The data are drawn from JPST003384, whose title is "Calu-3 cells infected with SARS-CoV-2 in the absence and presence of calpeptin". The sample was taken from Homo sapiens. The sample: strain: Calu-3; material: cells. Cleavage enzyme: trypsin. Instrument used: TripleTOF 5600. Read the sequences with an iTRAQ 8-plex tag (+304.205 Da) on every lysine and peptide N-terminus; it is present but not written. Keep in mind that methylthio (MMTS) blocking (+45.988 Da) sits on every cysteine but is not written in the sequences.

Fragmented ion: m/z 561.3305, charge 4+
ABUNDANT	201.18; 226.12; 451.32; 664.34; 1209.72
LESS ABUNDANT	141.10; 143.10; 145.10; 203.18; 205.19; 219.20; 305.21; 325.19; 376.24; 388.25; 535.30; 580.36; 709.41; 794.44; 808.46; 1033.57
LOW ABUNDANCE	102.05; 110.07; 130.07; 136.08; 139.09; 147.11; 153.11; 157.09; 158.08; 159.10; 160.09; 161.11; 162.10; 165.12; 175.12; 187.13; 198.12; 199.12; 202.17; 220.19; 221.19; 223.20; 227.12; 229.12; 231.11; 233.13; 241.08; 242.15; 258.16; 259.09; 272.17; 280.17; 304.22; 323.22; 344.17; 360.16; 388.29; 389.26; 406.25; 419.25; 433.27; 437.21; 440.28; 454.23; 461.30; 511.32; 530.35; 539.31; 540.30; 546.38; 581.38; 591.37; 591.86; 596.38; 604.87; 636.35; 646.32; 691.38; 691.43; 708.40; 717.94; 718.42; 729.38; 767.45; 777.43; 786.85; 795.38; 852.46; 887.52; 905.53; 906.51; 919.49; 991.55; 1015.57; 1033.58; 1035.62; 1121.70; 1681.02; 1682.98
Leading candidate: TEELKPQVEEK - 99%
PTMs: only the fixed ones
Molecular formula: C78[13C]21H168N23[15N]3O31
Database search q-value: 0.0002
Order not fixed by the main ion series: T1-E2, P6-Q7
Explained peaks: 102.05 [immonium E]; 325.19 [internal-PQV]; 451.32 [y1+]; 454.23 [internal-PQVE]; 535.30 [b2+]; 580.36 [y2+]; 636.35 [a3+]; 646.32 [b3-H2O+]; 664.34 [b3+]; 691.38 [y3-H2O+]; 709.41 [y3+]; 767.45 [b8++]; 777.43 [b4+]; 808.46 [y4+]; 919.49 [y5-NH3+]; 1015.57 [y6-H2O+]; 1033.58 [y6+]; 1209.72 [b5+]